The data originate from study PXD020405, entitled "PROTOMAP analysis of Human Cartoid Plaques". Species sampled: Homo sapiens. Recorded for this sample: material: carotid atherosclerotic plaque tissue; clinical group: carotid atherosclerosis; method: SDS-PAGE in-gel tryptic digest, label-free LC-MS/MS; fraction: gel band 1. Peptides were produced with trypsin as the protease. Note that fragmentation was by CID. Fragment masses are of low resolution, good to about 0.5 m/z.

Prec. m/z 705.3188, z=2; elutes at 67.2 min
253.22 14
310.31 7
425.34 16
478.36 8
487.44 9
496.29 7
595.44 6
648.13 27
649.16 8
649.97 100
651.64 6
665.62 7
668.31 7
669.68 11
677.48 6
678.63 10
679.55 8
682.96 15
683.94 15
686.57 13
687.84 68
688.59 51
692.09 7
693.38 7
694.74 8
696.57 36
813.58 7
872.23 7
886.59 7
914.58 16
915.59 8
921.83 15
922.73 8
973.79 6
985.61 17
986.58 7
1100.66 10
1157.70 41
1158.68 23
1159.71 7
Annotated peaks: y3+ +YDK = 425.34, y5+ +AV = 595.44, y7+ +AF = 813.58, y8+ +T = 914.58, y9+ +E[+57.0215] = 1100.66, y10+ +G = 1157.70, y11++ +H = 648.13, b2+ +DH = 253.22, b3+ +G = 310.31, b4+ +E[+57.0215] = 496.29, b6+ +TA = 668.31, b8+ +FA = 886.59, b9+ +V = 985.61, b4-H2O+ = 478.36, precursor-H2O++ = 696.57, y8+ isotope = 915.59, b9+ isotope = 986.58, y10+ isotope = 1158.68
Sequence: DHGE[+57.0215]TAFAVYDK (fairly confident)
Formula: C62H88N16O22 | Theoretical neutral mass: 1408.6259 Da | Error: -2.0 ppm | Share of listed intensity explained: 40% | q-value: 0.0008 | Organism: Homo sapiens